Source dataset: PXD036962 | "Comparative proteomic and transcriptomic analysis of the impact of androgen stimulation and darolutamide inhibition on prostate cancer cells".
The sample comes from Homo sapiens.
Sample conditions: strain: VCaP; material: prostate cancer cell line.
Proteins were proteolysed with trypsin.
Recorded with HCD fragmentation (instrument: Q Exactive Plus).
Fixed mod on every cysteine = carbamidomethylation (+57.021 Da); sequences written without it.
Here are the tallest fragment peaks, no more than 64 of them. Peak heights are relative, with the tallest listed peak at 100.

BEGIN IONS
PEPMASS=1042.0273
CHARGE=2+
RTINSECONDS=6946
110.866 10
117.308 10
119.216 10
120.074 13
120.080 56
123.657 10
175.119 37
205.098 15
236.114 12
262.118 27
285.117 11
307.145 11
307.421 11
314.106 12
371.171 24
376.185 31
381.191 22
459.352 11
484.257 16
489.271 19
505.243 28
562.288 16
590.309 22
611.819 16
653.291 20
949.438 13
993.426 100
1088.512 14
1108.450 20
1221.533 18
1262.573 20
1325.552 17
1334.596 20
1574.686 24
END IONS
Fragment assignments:
y1 +R: 175.119
y5: 653.291
y8 +PQD: 993.426
y9 +D: 1108.450
y10 +L: 1221.533
b3 +FDL: 376.185
b4 +I: 489.271
Imm-F: 120.080
Best match: FDLIFLLLDPQDEAYDR
Match confidence: 0.99
Monoisotopic mass: 2082.0310 Da; Mass error: +4.4 ppm; Cleavages seen: 7 of 16; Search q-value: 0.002; Source protein: DNA replication licensing factor MCM4 (MCM4, P33991); Taxon: Homo sapiens; Order taken from the database: F1-L3, F5-L7, P10-D12, E13-D16